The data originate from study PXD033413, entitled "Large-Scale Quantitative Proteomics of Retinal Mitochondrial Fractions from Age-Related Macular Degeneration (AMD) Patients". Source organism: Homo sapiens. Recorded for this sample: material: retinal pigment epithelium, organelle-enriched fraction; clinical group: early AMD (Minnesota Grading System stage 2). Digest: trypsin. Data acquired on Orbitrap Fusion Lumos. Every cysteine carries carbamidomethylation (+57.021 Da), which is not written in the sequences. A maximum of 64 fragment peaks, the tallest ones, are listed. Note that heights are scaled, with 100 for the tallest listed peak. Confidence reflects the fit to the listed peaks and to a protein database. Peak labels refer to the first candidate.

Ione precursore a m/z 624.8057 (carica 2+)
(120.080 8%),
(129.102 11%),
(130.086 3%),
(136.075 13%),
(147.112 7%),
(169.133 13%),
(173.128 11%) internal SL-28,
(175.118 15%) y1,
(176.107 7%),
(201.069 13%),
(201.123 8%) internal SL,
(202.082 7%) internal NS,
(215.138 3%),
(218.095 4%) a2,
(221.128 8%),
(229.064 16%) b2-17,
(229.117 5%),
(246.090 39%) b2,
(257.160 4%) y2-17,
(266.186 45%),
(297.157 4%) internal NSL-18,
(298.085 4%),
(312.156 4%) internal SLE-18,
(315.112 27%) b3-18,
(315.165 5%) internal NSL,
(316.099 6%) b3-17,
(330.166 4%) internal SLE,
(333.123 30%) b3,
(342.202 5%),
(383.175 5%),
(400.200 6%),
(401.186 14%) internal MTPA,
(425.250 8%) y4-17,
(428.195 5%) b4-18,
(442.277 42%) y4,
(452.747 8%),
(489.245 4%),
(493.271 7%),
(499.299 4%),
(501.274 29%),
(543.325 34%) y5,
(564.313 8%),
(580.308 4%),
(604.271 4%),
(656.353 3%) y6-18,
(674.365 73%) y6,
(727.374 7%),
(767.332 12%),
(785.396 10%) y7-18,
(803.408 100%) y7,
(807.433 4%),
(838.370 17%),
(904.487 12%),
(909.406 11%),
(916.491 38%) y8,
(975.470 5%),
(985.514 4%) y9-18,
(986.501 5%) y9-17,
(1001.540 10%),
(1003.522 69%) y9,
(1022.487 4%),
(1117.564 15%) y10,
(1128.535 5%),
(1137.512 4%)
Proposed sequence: MNSLEMTPAVR - high
Chemical formula: C51H89N15O17S2
Theoretical neutral mass: 1247.6002 Da
Explained intensity: 66%
Bonds covered: 8 of 10
From protein: Heme oxygenase 1 (HMOX1, P09601)
Organism: Homo sapiens